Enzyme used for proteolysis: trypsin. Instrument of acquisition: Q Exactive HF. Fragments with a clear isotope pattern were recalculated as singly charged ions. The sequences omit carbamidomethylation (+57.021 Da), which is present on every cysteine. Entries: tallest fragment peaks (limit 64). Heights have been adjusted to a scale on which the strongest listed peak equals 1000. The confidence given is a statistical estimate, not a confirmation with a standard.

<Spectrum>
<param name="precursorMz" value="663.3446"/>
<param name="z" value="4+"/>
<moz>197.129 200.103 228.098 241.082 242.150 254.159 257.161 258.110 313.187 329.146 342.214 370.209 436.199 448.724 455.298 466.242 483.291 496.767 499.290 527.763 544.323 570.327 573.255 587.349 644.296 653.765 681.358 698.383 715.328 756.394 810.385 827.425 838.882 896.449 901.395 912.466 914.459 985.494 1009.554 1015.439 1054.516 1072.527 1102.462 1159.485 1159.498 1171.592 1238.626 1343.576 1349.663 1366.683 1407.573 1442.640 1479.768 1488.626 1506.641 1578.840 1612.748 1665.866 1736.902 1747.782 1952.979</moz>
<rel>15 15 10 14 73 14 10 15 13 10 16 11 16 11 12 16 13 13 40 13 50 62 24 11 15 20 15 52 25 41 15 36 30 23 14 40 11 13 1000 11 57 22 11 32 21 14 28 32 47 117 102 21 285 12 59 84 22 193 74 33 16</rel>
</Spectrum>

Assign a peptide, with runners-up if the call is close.
KQEIAQESASVIQNDPRPDNAIAR
Certainty: 99%
Other contenders: none close

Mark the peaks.
1009.554  y9
1479.768  y13
1665.866  y15
1366.683  y12
1578.840  y14
1736.902  y16
242.150  int(IQ)
570.327  b5
1054.516  b10-H2O
698.383  b6
544.323  y5
1349.663  y12-NH3
756.394  y7
912.466  y17²⁺
499.290  b4
827.425  b7
1238.626  y11
896.449  b8-H2O
1072.527  b10
466.242  int(DPRP)
342.214  y3-NH3
1952.979  y18
681.358  b6-NH3
200.103  int(AQ)
258.110  int(QE)
1171.592  b11
254.159  int(PR)
527.763  b10-H2O²⁺
313.187  int(IAQ)
496.767  y9-NH3²⁺
985.494  b9
370.209  int(NAIA)
914.459  b8
448.724  b8-H2O²⁺
257.161  b2
329.146  int(AQE)

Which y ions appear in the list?
y5, y7, y9, y11, y12, y13, y14, y15, y16, y17 and y18.